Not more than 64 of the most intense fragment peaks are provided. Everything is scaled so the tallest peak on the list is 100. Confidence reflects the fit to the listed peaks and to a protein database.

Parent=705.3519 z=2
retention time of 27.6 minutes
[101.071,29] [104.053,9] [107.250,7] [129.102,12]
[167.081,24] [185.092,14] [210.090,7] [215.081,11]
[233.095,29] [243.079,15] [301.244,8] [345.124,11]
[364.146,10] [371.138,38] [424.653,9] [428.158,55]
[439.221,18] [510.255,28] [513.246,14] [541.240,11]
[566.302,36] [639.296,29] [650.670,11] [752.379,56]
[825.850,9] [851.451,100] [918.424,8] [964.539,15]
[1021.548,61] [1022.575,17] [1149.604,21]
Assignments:
  439.221 y3 +YEK
  510.255 y4 +A
  639.296 y5 +E
  752.379 y6 +L
  851.451 y7 +V
  964.539 y8 +I
  1021.548 y9 +G
  1149.604 y10 +Q
  129.102 y1-H2O
  566.302 y10-H2O^2
  243.079 b2-H2O
  371.138 b3-H2O
  428.158 b4-H2O
  541.240 b5-H2O
  233.095 a2
  101.071 immonium Q
  104.053 immonium M
Best match: EMQGIVLEAYEK (firm)
Calculated monoisotopic mass: 1408.6908 Da; Precursor mass error: -1.1 ppm; Cleavages seen: 8 of 11; Protein's organism: Eubacterium maltosivorans; Precursor neutral mass: 1408.689 Da; Stretches of unproven order: E1-M2, Y10-K12

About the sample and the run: In terms of species, the sample is from Eubacterium maltosivorans. Cell pellets were sonicated, reduced (DTT), denatured (urea), alkylated (acrylamide), cleaned up by PAC on speedbeads, trypsin-digested overnight; peptides analysed by nanoLC-MS/MS on an Orbitrap Exploris 480. Conditions of this sample: material: cells; medium: basal medium with 2.5 g/L peptone and 2.5 g/L yeast extract; treatment: carnitine; dose: 20 mM; time: late exponential phase. Proteolytic enzyme: trypsin. For these measurements the instrument was Orbitrap Exploris 480 and fragmentation was done by HCD.